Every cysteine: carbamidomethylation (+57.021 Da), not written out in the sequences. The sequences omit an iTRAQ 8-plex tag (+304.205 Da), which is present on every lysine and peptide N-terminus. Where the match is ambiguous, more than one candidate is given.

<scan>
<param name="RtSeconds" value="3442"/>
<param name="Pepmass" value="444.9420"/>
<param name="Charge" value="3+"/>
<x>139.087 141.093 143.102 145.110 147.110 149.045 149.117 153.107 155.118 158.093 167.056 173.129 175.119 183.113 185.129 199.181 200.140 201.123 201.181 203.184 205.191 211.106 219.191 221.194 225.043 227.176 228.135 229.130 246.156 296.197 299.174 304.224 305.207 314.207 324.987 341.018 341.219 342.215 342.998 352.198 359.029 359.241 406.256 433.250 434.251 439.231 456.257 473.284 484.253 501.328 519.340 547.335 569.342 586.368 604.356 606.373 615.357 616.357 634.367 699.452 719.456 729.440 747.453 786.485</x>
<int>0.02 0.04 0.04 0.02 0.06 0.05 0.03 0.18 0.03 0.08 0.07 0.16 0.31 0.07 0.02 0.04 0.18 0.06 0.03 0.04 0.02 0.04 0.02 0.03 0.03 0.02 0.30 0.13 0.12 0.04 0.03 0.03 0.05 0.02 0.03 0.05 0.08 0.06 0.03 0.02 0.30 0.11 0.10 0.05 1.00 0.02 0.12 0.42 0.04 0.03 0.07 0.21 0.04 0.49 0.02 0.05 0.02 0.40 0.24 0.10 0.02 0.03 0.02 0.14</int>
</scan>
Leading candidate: EISILNIAR (prob. 99%)
Elemental formula: C52[13C]7H105N16[15N]O17
Calculated mass: 1331.8080 Da
Observed mass: 1331.804 Da
Interpreted peaks: y1-NH3 at 158.093; int(IS-CO) at 173.129; y1 at 175.119; int(IS-H2O) at 183.113; int(IA) at 185.129; int(IL-CO) at 199.181; int(LN-CO) at 200.140; int(IS) at 201.123; int(IL) at 227.176; int(LN) at 228.135; y2-NH3 at 229.130; y2 at 246.156; int(ISI-H2O) at 296.197; int(NIA) at 299.174; int(ISI) at 314.207; int(ILN) at 341.219; y3-NH3 at 342.215; y3 at 359.241; y4-NH3 at 456.257; y4 at 473.284; a2 at 519.340; b2 at 547.335; y5-NH3 at 569.342; y5 at 586.368; a3 at 606.373; b3-H2O at 616.357; b3 at 634.367; y6 at 699.452; b4-H2O at 729.440; b4 at 747.453; y7 at 786.485

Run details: Species of origin: Sus scrofa domesticus. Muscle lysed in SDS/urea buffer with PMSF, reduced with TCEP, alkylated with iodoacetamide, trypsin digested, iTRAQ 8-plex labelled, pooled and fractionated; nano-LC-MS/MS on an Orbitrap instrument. The sample: run type: fraction series; strain: Duroc x Landrace x Large White crossbred; material: longissimus dorsi skeletal muscle; multiplexed diets: control (1.31% lysine), lysine deficiency (0.83% lysine), lysine rescue, pooled reference; fraction: 8. The enzyme used for digestion was trypsin. The instrument was Orbitrap Fusion, and the fragmentation method was HCD.